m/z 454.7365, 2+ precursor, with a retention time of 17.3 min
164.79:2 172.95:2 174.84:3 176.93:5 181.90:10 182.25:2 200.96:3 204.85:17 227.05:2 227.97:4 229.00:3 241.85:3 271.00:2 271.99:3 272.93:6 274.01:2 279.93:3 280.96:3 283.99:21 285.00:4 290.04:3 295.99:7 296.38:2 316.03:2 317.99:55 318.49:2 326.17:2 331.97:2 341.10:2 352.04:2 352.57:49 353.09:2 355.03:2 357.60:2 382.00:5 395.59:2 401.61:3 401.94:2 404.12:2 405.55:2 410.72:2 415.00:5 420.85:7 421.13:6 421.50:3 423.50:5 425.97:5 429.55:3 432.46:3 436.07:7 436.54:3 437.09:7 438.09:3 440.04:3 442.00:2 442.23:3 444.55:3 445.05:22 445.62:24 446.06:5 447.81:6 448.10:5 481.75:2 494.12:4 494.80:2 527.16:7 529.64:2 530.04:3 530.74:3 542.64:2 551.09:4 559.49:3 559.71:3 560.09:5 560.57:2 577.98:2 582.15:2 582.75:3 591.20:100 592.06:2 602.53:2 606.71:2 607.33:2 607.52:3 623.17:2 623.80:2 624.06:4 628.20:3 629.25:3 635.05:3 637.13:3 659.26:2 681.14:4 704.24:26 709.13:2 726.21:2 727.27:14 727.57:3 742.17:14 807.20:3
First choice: TCLPGYVR (99%)
Chemical formula: C40H65N11O11S | Calculated monoisotopic mass: 907.4586 Da | Error: -0.1 ppm | Intensity explained: 46% | Bonds covered: 4 of 7 | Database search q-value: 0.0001 | Measured neutral mass: 907.458 Da | Order not shown by the fragments: T1-C2, G5-Y6, V7-R8
Assignments:
  176.93 a2
  204.85 b2
  290.04 a3
  317.99 b3
  352.57 y6^2+
  415.00 b4
  445.62 parent-H2O^2+
  494.12 y4
  591.20 y5
  592.06 y5 M+1
  635.05 b6
  704.24 y6

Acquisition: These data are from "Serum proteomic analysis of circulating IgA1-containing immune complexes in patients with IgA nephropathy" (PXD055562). Source species: Homo sapiens. Protease for the digest: trypsin. Which instrument and fragmentation? LTQ Orbitrap Velos and CID. MS2 resolution: low (0.5 m/z tolerance).